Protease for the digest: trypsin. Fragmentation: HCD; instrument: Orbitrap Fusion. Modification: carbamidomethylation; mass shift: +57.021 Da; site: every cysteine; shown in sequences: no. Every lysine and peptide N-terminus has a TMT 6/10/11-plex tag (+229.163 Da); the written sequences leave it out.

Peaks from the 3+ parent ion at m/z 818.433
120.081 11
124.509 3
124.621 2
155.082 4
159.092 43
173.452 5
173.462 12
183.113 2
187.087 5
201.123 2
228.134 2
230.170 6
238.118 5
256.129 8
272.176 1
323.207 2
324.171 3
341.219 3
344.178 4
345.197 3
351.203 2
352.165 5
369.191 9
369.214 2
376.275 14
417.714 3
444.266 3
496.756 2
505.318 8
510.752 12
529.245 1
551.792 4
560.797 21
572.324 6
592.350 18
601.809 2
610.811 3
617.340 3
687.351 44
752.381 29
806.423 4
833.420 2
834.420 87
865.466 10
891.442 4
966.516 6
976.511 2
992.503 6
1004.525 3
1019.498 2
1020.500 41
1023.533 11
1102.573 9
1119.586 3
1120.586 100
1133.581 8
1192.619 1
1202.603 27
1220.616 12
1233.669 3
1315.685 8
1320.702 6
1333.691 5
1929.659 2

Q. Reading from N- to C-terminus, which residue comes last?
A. K = lysine.

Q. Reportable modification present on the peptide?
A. No, none to report.

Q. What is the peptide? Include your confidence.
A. DVQDFWISLPGTLCSEK
Chance of being right: 0.99

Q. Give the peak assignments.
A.
- 376.275: y1
- 505.318: y2
- 592.350: y3
- 752.381: y4
- 865.466: y5
- 966.516: y6
- 1023.533: y7
- 1120.586: y8
- 560.797: y8(2+)
- 1233.669: y9
- 617.340: y9(2+)
- 1320.702: y10
- 345.197: b1
- 444.266: b2
- 572.324: b3
- 687.351: b4
- 834.420: b5
- 1020.500: b6
- 1133.581: b7
- 1220.616: b8
- 1333.691: b9
- 1102.573: y8-18
- 551.792: y8-18(2+)
- 1202.603: b8-18
- 1315.685: b9-18
- 806.423: a5
- 992.503: a6
- 1192.619: a8
- 155.082: internal PG
- 183.113: internal IS-18
- 201.123: internal IS
- 228.134: internal VQ
- 238.118: internal PGT-18
- 256.129: internal PGT
- 369.214: internal LPGT
- 529.245: internal PGTLC
- 120.081: Imm-F
- 159.092: Imm-W
- 230.170: cleaved tag

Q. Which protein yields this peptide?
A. Glypican-1 (GPC1, P35052), residues 388 to 404.

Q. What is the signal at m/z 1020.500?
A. m/z 1020.500 is labelled b6, which refers to the first 6 residues (DVQDFW), charge 1+.

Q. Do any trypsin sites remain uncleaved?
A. No.